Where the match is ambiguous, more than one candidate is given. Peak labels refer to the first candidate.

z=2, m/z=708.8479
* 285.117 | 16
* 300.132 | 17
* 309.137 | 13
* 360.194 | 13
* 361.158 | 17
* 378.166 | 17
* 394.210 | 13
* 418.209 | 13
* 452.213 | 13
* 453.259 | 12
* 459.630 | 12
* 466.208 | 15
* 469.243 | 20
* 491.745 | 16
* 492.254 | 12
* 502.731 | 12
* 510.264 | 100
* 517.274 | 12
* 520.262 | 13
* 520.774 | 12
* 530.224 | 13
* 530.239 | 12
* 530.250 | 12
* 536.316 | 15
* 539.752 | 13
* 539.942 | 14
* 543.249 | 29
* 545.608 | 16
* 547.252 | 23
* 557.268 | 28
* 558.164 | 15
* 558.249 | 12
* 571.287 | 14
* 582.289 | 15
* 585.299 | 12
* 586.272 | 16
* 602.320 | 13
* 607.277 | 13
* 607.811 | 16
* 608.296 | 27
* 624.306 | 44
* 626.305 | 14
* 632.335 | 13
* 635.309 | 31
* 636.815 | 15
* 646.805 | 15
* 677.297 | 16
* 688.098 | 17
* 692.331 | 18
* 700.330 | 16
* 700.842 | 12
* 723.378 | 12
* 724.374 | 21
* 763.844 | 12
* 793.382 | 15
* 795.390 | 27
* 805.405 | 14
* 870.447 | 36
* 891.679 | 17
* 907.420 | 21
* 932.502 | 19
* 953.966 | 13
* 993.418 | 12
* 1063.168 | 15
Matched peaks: 285.12 y2+; 418.21 b4+; 492.25 y4-H2O+; 510.26 y4+; 530.22 b5-NH3+; 547.25 b5+; 557.27 y9++; 607.28 y5-NH3+; 624.31 y5+; 626.31 y11-H2O++; 635.31 y11++; 677.30 b6-NH3+; 700.33 precursor-NH3++; 723.38 y6+; 793.38 b7+; 870.45 y7+; 907.42 b8+
Call: FGVNEFVNPKEH
Estimated probability: 0.99
Formula: C65H93N17O19; Precursor error: -1.5 ppm; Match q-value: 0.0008; Observed mass: 1415.681 Da; Order taken from the database: G2-V3, P9-K10, E11-H12

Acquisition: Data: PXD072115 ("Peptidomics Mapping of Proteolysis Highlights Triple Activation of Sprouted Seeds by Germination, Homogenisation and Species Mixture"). Acquired on timsTOF Pro.